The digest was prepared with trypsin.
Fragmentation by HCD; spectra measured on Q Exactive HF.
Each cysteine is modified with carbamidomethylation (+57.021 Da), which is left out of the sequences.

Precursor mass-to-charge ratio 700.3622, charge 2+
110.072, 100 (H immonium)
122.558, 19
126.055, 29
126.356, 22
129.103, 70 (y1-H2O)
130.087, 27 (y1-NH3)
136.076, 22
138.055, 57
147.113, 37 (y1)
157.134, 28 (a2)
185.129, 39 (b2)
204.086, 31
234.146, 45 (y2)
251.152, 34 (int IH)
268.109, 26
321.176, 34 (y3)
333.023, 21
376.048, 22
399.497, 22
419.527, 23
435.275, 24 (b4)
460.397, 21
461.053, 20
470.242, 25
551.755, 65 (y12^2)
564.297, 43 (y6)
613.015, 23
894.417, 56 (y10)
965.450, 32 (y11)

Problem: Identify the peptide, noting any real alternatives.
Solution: AIIHAGTGN[Deamidated]GSVSSK
Match confidence: fairly confident

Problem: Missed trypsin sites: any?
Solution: No missed sites.

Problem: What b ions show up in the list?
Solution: b2 and b4.

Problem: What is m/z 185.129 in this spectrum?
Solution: m/z 185.129 is identified as b2, representing the first 2 residues (AI), charge 1+.

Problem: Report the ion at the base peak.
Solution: m/z 110.072, ion H immonium, the immonium ion of histidine.